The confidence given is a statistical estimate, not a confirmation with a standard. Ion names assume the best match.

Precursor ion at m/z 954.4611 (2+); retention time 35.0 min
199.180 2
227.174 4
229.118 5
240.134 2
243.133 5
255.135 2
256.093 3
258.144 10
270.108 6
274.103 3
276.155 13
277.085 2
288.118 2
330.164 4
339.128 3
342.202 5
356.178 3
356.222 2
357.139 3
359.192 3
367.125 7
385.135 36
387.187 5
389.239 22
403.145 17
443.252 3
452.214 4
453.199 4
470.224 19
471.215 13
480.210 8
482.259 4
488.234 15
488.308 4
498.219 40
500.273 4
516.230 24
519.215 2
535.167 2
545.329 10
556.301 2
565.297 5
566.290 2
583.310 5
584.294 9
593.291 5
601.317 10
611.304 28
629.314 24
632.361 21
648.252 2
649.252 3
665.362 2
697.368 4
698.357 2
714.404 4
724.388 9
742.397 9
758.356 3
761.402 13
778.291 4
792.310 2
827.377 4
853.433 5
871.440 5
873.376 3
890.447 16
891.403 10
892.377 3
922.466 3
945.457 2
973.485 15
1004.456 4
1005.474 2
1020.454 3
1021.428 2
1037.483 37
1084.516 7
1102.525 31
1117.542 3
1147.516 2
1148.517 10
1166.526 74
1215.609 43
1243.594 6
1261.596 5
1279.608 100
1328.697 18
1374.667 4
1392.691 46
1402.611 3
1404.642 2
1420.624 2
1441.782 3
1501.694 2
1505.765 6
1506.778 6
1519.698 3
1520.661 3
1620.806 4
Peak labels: 276.155 y2; 389.239 y3; 488.308 y4; 545.329 y5; 632.361 y6; 761.402 y7; 890.447 y8; 1037.483 y9; 1166.526 y10; 1279.608 y11; 1392.691 y12; 1505.765 y13; 1620.806 y14; 288.118 b3; 403.145 b4; 516.230 b5; 629.314 b6; 742.397 b7; 871.440 b8; 1147.516 b10; 1420.624 b13; 258.144 y2-H2O; 973.485 y9-CH4SO; 1020.454 y9-NH3; 1102.525 y10-CH4SO; 1148.517 y10-H2O; 1215.609 y11-CH4SO; 1261.596 y11-H2O; 1328.697 y12-CH4SO; 1441.782 y13-CH4SO; 270.108 b3-H2O; 385.135 b4-H2O; 498.219 b5-H2O; 611.304 b6-H2O; 724.388 b7-H2O; 853.433 b8-H2O; 1402.611 b13-H2O; 488.234 a5; 601.317 a6; 714.404 a7; 922.466 precursor-CH4SO(2+); 945.457 precursor-H2O(2+); 199.180 int(LL-CO); 227.174 int(LL); 229.118 int(DL); 243.133 int(LE); 256.093 int(GTD-H2O); 274.103 int(GTD); 277.085 int(EM(ox)); 330.164 int(TDL); 342.202 int(DLL); 387.187 int(GTDL); 443.252 int(TDLL); 519.215 int(LEM(ox)E); 535.167 int(EM(ox)EE); 1506.778 y13+i
Likeliest peptide: EGTDLLLEM(ox)EESGVIEK (99%)
Formula: C80H134N18O33S
Calculated monoisotopic mass: 1906.9081 Da
Precursor mass error: -0.3 ppm
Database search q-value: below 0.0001
Taxon: Ferrimicrobium acidiphilum
Precursor neutral mass: 1906.908 Da

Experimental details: The sample was obtained from Ferrimicrobium acidiphilum DSM 19497. Sample details: strain: DSM 19497; material: cells. Proteolysis was carried out with trypsin. Data were collected with HCD fragmentation on Orbitrap Fusion.